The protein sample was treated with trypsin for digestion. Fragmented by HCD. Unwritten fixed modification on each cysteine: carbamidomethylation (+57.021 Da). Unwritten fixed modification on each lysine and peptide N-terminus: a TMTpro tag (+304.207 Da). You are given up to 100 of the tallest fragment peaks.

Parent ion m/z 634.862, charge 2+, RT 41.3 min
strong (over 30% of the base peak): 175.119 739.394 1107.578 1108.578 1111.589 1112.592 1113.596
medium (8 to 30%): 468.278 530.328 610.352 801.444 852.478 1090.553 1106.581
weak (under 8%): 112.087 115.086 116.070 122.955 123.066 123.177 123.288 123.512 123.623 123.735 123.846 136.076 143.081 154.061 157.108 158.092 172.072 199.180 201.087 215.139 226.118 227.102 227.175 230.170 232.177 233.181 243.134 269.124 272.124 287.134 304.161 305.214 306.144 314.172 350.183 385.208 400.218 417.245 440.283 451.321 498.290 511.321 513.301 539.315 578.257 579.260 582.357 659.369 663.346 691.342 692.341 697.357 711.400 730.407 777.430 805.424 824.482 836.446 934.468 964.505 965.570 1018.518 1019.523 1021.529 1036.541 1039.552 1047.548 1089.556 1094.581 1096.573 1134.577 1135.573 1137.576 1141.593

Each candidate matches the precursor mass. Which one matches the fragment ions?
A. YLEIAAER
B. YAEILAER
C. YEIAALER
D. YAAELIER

The peptide is YAAELIER (D).

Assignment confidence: almost certain
Ion assignments: 112.09 imm R-17; 136.08 imm Y; 157.11 y1-18; 158.09 y1-17; 175.12 y1; 272.12 internal AAE; 287.13 y2-17; 304.16 y2; 305.21 cleaved tag; 314.17 internal AEL; 385.21 internal AAEL; 400.22 y3-17; 417.25 y3; 440.28 a1; 468.28 b1; 511.32 a2; 513.30 y4-17; 530.33 y4; 539.32 b2; 582.36 a3; 610.35 b3; 659.37 y5; 711.40 a4; 730.41 y6; 739.39 b4; 801.44 y7; 824.48 a5; 852.48 b5; 965.57 b6